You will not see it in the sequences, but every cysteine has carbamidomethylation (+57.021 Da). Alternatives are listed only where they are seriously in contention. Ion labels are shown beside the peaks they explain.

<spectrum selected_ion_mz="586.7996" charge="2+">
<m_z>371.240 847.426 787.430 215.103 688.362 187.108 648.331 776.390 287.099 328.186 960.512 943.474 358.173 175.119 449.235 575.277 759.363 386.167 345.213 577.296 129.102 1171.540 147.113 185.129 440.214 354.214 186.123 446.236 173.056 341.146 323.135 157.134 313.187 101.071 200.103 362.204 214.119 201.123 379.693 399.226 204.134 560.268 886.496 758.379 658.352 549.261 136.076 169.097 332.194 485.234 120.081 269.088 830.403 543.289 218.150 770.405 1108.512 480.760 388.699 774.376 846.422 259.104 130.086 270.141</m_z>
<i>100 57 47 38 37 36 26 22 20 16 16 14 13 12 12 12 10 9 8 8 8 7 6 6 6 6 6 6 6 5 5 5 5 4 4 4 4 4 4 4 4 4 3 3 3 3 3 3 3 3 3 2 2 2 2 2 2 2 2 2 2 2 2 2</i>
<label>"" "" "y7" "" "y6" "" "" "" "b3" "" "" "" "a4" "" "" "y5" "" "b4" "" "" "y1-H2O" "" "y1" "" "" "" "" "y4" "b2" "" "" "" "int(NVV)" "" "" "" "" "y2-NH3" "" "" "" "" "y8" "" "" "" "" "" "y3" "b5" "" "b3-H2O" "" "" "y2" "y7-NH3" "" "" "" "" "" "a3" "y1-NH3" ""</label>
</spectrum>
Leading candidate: GDNVVLENNAK
ID confidence: near certain
Competing matches: none
PTMs: none
Calculated mass: 1171.5833 Da
Source protein: peptidylprolyl isomerase (LOC107773065, A0A1S3Y6Z8)
Precursor neutral mass: 1171.585 Da

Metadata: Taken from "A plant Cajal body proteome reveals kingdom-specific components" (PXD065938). Source species: Nicotiana benthamiana. Experimental condition: material: leaf nuclear fractions and isolated Cajal bodies; extract: fluorescence-activated sorted nuclei and particles, crosslink reversed; method: label-free, Orbitrap Exploris 480, top20 HCD; pooled peak list. Digestion protease: trypsin. Note that fragments of known charge are reported as if singly charged.